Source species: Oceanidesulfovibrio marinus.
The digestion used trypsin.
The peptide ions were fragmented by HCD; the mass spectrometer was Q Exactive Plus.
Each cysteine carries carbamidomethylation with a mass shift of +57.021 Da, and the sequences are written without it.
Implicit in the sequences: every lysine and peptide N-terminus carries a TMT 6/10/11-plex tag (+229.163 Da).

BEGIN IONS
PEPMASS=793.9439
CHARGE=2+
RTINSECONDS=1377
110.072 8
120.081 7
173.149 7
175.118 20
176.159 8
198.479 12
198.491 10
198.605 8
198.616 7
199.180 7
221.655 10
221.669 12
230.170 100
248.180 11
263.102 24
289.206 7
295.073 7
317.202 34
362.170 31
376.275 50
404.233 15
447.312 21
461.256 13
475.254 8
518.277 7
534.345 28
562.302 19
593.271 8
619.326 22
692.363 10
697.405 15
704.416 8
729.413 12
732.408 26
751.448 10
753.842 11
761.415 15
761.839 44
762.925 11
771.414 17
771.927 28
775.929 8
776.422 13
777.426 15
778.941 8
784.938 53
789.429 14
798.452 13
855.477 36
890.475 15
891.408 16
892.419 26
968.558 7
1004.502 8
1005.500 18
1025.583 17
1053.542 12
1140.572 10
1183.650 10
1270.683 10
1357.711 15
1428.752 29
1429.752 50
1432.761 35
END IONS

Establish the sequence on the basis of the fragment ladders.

The neutral mass of the precursor (m/z 793.9439, 2+) is 1585.873 Da.

y series | from C-terminus | start H2O + H+ (19.018):
y1 376.275: +357.257 = K(+229.16)
y2 447.312: +71.037 = A
y3 534.345: +87.033 = S
y4 697.405: +163.060 = Y
y5 798.452: +101.047 = T
y6 855.477: +57.025 = G
y7 968.558: +113.081 = L/I
y8 1025.583: +57.025 = G
y10 1183.650: +158.067 = maybe A + S, or G + T; order not shown
y11 1270.683: +87.033 = S
The whole peptide (MH+) lies 316.20 above the last y ion, matching S with the terminal +229.16

From a start of one proton (1.007), the b ions read from the N-terminal end:
b1 317.202: +316.195 = S with the terminal +229.16
b2 404.233: +87.031 = S
b3 461.256: +57.023 = G
b4 562.302: +101.046 = T
b5 619.326: +57.024 = G
b6 732.408: +113.082 = L/I
b7 789.429: +57.021 = G
b8 890.475: +101.046 = T
b9 1053.542: +163.067 = Y
b10 1140.572: +87.030 = S
What remains between the final b ion and the whole peptide (MH+, less water)? 428.30 = maybe A + K(+229.16); order not shown

SSGTGLGTYSAK matches; calculated mass 1585.872 Da. The masses do not tell L from I, so that choice is not read from the ladders.

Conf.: very high, 99%
Assignments: {"230.170": "whole tag", "289.206": "a1", "317.202": "b1", "376.275": "y1", "404.233": "b2", "447.312": "y2", "461.256": "b3", "534.345": "y3", "562.302": "b4", "619.326": "b5", "697.405": "y4", "704.416": "a6", "732.408": "b6", "771.414": "b7-H2O", "784.938": "p-H2O++", "789.429": "b7", "798.452": "y5", "855.477": "y6", "890.475": "b8", "968.558": "y7", "1025.583": "y8", "1053.542": "b9", "1140.572": "b10", "1183.650": "y10", "1270.683": "y11"}